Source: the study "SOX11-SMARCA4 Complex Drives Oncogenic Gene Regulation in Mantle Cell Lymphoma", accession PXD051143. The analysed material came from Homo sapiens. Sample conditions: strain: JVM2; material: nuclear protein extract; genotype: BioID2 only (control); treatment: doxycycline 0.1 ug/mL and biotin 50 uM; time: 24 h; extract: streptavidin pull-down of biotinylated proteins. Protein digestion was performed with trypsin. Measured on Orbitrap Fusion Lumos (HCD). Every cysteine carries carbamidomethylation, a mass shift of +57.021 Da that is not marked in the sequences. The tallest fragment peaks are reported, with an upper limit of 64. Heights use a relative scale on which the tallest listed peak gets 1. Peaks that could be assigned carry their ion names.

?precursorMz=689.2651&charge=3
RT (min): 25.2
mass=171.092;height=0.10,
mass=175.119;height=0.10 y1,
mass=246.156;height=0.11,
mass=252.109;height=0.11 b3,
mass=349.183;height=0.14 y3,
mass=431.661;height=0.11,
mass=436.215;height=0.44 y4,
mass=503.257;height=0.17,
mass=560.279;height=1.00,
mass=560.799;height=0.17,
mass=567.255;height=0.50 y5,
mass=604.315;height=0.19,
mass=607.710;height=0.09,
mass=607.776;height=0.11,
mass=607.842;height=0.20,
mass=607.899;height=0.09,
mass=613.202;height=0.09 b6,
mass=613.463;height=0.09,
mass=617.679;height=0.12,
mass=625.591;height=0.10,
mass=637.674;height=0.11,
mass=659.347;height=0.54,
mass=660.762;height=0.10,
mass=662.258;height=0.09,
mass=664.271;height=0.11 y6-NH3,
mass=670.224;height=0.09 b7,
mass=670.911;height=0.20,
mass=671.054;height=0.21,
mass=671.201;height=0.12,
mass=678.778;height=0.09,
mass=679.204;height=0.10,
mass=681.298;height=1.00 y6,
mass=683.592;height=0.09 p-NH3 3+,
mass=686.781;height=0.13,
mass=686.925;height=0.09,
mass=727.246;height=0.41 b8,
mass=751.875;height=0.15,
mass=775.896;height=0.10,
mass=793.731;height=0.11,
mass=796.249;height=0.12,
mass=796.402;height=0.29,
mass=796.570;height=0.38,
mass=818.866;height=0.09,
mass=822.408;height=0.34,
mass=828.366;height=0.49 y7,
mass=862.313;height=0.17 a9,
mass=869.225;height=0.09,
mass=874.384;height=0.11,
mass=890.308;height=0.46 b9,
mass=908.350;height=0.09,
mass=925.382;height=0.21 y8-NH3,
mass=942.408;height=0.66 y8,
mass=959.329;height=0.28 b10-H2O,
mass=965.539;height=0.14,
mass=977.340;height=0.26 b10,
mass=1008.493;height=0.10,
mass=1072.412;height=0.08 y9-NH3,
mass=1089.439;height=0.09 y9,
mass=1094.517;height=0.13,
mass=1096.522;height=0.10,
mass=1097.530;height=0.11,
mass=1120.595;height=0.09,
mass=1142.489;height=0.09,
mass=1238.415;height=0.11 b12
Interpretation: GGHMDDGGYSM(ox)NFNMSSSR
Conf.: 99%
Next best: none in contention
PTMs: oxidation on M11
Molecular formula: C81H120N26O32S3
Theoretical neutral mass: 2064.7724 Da
Mass error: +0.5 ppm
Share of listed intensity explained: 45%
Bond coverage: 13 of 18
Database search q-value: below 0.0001
Neutral mass: 2064.773 Da